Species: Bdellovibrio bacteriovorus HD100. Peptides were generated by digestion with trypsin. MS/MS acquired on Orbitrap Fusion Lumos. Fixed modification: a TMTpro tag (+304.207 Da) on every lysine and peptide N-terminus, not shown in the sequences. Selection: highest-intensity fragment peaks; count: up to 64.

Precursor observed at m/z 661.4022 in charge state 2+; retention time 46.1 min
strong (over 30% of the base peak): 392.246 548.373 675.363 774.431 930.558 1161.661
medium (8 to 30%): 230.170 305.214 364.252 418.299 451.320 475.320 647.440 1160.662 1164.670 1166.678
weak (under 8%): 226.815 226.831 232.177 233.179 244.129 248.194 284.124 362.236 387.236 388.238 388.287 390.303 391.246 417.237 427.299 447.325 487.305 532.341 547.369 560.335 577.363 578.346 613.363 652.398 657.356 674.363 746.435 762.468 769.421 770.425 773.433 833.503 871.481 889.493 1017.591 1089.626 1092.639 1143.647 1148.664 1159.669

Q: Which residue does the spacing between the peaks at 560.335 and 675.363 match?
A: Gap: 115.028 | Match: aspartate (D) | Residue mass: 115.027

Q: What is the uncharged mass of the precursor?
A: 1320.790 Da, found by subtracting 1.00728 from the m/z and multiplying the difference by 2.

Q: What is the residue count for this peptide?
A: 7 residues long.

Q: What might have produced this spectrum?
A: SPADVPK
Confidence: 99%

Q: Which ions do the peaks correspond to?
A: 451.320 -> y(1); 548.373 -> y(2); 647.440 -> y(3); 762.468 -> y(4); 833.503 -> y(5); 930.558 -> y(6); 392.246 -> b(1); 560.335 -> b(3); 675.363 -> b(4); 774.431 -> b(5); 871.481 -> b(6); 657.356 -> b(4)-H2O; 364.252 -> a(1); 532.341 -> a(3); 746.435 -> a(5); 652.398 -> precursor-H2O^2+; 284.124 -> int(PAD); 305.214 -> cleaved tag

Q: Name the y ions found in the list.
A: y1, y2, y3, y4, y5 and y6.

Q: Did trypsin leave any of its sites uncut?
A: It has none.

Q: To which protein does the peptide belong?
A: Peptidase C39-like domain-containing protein (Bd1053, Q6MP16), residues 311 to 317.